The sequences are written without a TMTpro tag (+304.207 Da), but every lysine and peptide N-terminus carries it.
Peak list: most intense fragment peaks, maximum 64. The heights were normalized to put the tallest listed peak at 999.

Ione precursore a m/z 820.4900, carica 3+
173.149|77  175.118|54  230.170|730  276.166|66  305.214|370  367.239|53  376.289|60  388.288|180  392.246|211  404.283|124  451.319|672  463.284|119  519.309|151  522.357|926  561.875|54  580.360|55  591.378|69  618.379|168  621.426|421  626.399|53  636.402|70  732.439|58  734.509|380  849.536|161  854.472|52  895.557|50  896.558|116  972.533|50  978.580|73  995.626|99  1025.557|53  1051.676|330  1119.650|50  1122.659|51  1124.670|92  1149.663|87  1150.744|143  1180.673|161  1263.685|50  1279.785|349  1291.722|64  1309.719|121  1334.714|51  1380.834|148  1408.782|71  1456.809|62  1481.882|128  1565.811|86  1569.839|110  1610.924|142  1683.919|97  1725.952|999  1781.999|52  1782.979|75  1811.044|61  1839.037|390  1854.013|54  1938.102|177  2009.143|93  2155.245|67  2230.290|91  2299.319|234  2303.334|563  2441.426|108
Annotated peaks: 1725.952 b(11), 522.357 y(2), 451.319 y(1), 621.426 y(3), 1839.037 b(12), 734.509 y(4), 305.214 whole tag, 1279.785 b(7), 1051.676 b(5), 392.246 b(1), 1938.102 b(13), 849.536 y(5), 1180.673 y(8), 1380.834 b(8), 1150.744 b(6), 1610.924 b(10), 1481.882 b(9), 1309.719 y(9), 463.284 b(2), 2009.143 b(14), 978.580 y(6), 1408.782 y(10), 1811.044 a(12), 732.439 b(9)-18(2+), 854.472 b(11)-18(2+)
Rank 1: SAGVKVETTEDLVAK
Est. probability: 99%
Monoisotopic mass: 2458.4464 Da; Cleavages seen: 12 of 14; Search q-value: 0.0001; Protein match: Electron transfer flavoprotein subunit beta (Etfb, Q9DCW4); Position in protein: 234-248

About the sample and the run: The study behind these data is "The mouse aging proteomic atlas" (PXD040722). This one is from Mus musculus. Digestion enzyme: trypsin. Acquisition was done on Orbitrap Fusion Lumos.